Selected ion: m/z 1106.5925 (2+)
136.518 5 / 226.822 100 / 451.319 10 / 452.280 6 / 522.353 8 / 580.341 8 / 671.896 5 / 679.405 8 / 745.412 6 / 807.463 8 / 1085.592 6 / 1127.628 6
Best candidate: (tmtpro)-FQVQYDSFELEAK(tmtpro) [near certain, 99%]
Chemical formula: C90[13C]14H156N18[15N]4O30
Precursor mass error: -0.2 ppm
Matched intensity: 31%
Species: Bdellovibrio bacteriovorus
Precursor neutral mass: 2211.170 Da
Peaks accounted for: 451.319 (y1 +K(tmtpro)) | 522.353 (y2 +A) | 1127.628 (y7) | 452.280 (b1 +(tmtpro)-F) | 580.341 (b2 +Q) | 679.405 (b3 +V) | 807.463 (b4 +Q)

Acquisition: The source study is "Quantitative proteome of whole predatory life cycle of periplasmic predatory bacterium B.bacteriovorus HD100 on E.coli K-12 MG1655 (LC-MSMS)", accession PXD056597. Sample source (organism): Bdellovibrio bacteriovorus HD100. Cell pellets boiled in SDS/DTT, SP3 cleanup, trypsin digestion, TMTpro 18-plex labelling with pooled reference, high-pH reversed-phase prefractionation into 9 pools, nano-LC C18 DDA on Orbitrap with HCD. Sample details: strain: HD100 and K-12 MG1655; material: cell pellet; genotype: wild type; medium: Ca/HEPES buffer. Digestion was done with trypsin. The experiment used Orbitrap Fusion Lumos as its mass spectrometer.